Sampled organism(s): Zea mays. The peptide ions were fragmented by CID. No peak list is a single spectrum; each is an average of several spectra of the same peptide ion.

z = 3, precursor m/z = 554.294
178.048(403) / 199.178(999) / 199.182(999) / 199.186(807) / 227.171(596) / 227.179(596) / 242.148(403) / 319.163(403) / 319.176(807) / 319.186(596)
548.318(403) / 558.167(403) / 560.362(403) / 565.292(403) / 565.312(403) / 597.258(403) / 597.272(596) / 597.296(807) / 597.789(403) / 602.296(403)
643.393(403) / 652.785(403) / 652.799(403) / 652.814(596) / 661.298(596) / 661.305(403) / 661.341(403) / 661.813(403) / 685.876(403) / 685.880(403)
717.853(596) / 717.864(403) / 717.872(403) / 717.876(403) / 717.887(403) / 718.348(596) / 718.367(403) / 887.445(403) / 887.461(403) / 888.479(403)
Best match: LLIQNQDEM[+15.9949]IKSGR [probable, 90%]
Elemental formula: C69H121N21O24S; Explained intensity: 36%; Backbone bonds with an ion: 5 of 13; Residues whose order the peaks leave open: N5-M9, I10-K11, S12-R14
Peak labels: 319.176 [y3]; 560.362 [y5]; 597.272 [y10++]; 661.305 [y11++]; 717.853 [y12++]; 227.179 [b2]; 643.393 [y6-CH4SO]; 887.461 [y8-CH4SO]; 565.292 [y10-CH4SO++]; 652.799 [y11-NH3++]; 565.312 [b5-NH3]; 199.178 [a2]; 661.813 [y11++ isotope]; 888.479 [y8-CH4SO isotope]